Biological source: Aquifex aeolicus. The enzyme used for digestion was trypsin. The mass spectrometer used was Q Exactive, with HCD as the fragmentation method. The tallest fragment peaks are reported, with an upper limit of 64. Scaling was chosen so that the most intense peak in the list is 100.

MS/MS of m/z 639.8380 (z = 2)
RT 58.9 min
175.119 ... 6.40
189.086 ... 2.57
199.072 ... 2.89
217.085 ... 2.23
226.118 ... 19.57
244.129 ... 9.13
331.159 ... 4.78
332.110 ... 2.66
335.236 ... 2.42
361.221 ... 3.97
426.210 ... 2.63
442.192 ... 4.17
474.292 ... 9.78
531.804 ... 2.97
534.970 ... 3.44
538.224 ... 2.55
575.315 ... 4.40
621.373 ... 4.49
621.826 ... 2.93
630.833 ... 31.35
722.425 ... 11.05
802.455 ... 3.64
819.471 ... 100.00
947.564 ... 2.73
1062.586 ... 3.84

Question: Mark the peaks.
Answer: 819.471 [y7] | 630.833 [parent-H2O^2+] | 722.425 [y6] | 474.292 [y8^2+] | 244.129 [int. DK] | 175.119 [y1] | 621.373 [y5] | 575.315 [y10^2+] | 442.192 [b4-H2O] | 361.221 [y3] | 1062.586 [y9] | 802.455 [y7-NH3] | 531.804 [y9^2+] | 199.072 [b2-H2O] | 947.564 [y8] | 332.110 [b3] | 189.086 [a2] | 217.085 [b2]

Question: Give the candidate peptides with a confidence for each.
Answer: ESDKPTFISVR
Reliability: high